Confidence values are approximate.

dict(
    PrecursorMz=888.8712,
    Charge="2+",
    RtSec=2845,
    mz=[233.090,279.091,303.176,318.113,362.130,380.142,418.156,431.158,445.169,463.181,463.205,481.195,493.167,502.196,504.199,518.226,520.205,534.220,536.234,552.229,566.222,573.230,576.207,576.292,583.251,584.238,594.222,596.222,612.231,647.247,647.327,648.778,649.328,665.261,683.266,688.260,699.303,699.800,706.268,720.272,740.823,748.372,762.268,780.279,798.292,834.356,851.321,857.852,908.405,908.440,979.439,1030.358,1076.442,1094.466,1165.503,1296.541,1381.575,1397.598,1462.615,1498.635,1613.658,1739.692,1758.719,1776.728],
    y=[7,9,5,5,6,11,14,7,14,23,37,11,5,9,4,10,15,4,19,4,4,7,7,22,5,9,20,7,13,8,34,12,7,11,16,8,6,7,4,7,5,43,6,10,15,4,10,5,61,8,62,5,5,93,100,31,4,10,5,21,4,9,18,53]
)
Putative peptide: YDTTMADAC[Carbamidomethyl]TALC[Carbamidomethyl]QR
Assignment confidence: near certain, 99%
PTMs: carbamidomethylation on C9 and carbamidomethylation on C13; Molecular formula: C70H113N21O27S3; Error: +0.1 ppm; Matched intensity: 76%; Measured neutral mass: 1775.728 Da; Residues the ladder does not order: Q14-R15
Fragment annotation:
303.176,y2
318.113,int. MAD
362.130,b3-H2O
380.142,b3
463.181,b4-H2O
463.205,y3
481.195,b4
576.292,y4
583.251,y10++
584.238,a5
594.222,b5-H2O
612.231,b5
647.327,y5
648.778,y11++
665.261,b6-H2O
683.266,b6
699.303,y12++
699.800,y12++ iso1
740.823,y13-H2O++
748.372,y6
780.279,b7-H2O
798.292,b7
851.321,b8-H2O
908.405,y7
979.439,y8
1094.466,y9
1165.503,y10
1296.541,y11
1397.598,y12
1498.635,y13
1613.658,y14
1776.728,precursor

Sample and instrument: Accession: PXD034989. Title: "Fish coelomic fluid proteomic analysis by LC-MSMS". Proteins were proteolysed with trypsin. Instrument used: timsTOF Pro.